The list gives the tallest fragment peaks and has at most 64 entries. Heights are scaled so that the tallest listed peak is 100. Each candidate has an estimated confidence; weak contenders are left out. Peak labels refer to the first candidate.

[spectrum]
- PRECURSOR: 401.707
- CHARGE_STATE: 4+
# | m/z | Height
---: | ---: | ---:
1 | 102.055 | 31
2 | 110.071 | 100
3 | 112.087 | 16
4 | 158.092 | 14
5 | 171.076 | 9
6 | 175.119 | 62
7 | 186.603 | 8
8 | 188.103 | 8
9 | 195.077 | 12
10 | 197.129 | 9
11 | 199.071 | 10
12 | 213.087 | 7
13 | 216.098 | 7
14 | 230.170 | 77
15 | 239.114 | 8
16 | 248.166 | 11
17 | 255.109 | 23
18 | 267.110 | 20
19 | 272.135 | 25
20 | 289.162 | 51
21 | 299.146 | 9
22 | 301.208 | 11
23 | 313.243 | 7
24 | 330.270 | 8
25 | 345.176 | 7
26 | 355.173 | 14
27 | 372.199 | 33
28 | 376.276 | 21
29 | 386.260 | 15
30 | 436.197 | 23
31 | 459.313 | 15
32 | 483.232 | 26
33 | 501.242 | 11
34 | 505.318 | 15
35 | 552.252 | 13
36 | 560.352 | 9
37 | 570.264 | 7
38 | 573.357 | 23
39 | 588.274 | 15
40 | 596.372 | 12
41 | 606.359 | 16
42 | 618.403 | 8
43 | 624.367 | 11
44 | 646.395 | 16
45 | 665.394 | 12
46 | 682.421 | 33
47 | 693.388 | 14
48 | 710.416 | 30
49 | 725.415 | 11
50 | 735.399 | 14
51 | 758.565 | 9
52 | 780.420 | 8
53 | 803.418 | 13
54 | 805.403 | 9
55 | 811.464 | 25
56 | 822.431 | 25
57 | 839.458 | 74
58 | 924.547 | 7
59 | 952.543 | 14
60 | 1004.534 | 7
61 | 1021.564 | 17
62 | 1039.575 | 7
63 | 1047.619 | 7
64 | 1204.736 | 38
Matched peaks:
175.119 → y1
289.162 → y2
436.197 → y3
216.098 → b2
573.357 → b3
710.416 → b4
839.458 → b5
952.543 → b6
1039.575 → b7
158.092 → y1-17
272.135 → y2-17
372.199 → y3-64
501.242 → y4-64
588.274 → y5-64
199.071 → b2-17
693.388 → b4-17
822.431 → b5-17
1021.564 → b7-18
188.103 → a2
682.421 → a4
811.464 → a5
924.547 → a6
239.114 → int. HE-28
267.110 → int. HE
459.313 → int. TK[+229.1629]
596.372 → int. TK[+229.1629]H
606.359 → int. K[+229.1629]HE-18
624.367 → int. K[+229.1629]HE
725.415 → int. TK[+229.1629]HE
102.055 → Imm-E
110.071 → Imm-H
112.087 → Imm-R-17
230.170 → tag ion
Proposed sequence: NTK[+229.1629]HEISEM[+15.9949]NR
Conf.: confident
Chemical formula: C62[13C]4H111N20[15N]O23S
Matched intensity: 69%
Bonds covered: 9 of 10
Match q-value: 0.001
Source protein: Keratin, type II cytoskeletal 5 (KRT5, P13647)
Position in protein: 381-391
Observed mass: 1602.799 Da
Order not fixed by the main ion series: N1-T2

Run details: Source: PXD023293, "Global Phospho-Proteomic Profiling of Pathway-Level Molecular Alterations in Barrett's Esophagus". Organism(s): Homo sapiens. Recorded for this sample: material: esophageal biopsy; multiplexed: Barrett's esophagus, paired adjacent normal and non-Barrett's control biopsies. Cleaved with trypsin. Measurements were performed with Q Exactive HF-X as the instrument. These are deconvoluted peaks, so an ion of higher charge, the precursor included, can appear at its 1+ m/z.